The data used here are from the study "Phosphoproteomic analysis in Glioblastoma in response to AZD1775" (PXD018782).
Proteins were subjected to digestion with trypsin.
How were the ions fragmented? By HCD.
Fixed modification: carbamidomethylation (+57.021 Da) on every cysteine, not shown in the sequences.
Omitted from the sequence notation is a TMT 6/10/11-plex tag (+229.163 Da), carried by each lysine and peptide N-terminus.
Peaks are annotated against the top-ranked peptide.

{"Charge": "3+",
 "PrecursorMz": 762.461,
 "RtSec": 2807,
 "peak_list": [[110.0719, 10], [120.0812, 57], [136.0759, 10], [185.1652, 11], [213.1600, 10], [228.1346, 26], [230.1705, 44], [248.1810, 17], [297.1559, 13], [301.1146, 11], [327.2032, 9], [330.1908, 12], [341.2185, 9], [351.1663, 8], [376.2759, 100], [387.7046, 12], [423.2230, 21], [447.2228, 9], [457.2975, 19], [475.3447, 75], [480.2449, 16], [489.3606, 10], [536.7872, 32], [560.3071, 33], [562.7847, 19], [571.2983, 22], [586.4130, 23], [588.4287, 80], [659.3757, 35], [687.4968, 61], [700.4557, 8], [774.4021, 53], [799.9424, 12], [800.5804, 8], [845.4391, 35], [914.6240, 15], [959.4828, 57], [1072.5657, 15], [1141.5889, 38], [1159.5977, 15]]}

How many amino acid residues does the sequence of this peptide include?
17 residues in total.

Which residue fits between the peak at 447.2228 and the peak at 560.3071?
Measured gap 113.0843 versus residue mass 113.0841: a match to leucine or isoleucine (L/I).

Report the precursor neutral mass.
2284.361 Da, from (m/z − 1.00728) × 3.

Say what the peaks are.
[(376.28, "y1 +K"), (475.34, "y2 +V"), (588.43, "y3 +I"), (687.50, "y4 +V"), (800.58, "y5 +L"), (914.62, "y6 +N"), (447.22, "b2 +GC"), (560.31, "b3 +I"), (659.38, "b4 +V"), (774.40, "b5 +D"), (845.44, "b6 +A"), (959.48, "b7 +N"), (1072.57, "b8 +L"), (1159.60, "b9 +S"), (1141.59, "b9-H2O"), (185.17, "int. IV-CO"), (213.16, "int. IV"), (228.13, "int. NL"), (301.11, "int. DAN"), (327.20, "int. VLN"), (341.22, "int. LNL"), (230.17, "intact tag")]

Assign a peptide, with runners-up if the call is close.
GCIVDANLSVLNLVIVK
Probability correct: 99%

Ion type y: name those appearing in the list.
y1, y2, y3, y4, y5 and y6.

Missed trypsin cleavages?
Zero missed sites.

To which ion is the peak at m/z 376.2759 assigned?
The peak at m/z 376.2759 is y1: the last residue (K), charge 1+.

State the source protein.
Small ribosomal subunit protein eS6 (RPS6, P62753), residues 99 to 115.